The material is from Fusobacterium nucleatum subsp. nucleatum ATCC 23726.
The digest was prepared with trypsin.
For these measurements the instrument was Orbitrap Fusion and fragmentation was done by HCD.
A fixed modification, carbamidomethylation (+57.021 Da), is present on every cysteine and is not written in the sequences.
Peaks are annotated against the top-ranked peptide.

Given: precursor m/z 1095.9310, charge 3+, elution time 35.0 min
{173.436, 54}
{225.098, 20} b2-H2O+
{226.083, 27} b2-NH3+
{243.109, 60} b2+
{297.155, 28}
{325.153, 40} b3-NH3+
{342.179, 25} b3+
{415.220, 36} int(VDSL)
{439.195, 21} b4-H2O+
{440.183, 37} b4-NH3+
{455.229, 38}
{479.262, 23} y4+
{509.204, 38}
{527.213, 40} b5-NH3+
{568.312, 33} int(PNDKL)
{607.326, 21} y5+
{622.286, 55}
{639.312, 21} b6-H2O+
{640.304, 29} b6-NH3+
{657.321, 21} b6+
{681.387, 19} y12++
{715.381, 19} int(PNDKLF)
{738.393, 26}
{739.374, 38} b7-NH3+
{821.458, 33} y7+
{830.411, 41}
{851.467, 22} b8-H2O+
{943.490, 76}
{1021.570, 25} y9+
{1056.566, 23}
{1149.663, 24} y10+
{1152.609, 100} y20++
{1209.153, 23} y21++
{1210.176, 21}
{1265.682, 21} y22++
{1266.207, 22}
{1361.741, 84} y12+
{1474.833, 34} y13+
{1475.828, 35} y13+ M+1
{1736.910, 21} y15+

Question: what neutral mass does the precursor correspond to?
3284.771 Da, i.e. (m/z − 1.00728) × 3.

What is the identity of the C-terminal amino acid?
K = lysine.

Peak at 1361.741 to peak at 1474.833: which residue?
A difference of 113.092 is observed; it matches leucine or isoleucine (L/I), residue mass 113.084.

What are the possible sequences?
QNVDSLVIIPNDKLFDLPDKSITLQNAFK, near certain

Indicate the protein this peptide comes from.
Cell division protein FtsZ (ftsZ, D5RBA6), residues 153 to 181.

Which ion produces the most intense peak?
m/z 1152.609 corresponds to y20++, i.e. the last 20 residues (PNDKLFDLPDKSITLQNAFK), charge 2+.

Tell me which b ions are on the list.
b2, b3 and b6.

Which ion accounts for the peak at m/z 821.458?
Identity of m/z 821.458: y7+ - the last 7 residues (TLQNAFK), charge 1+.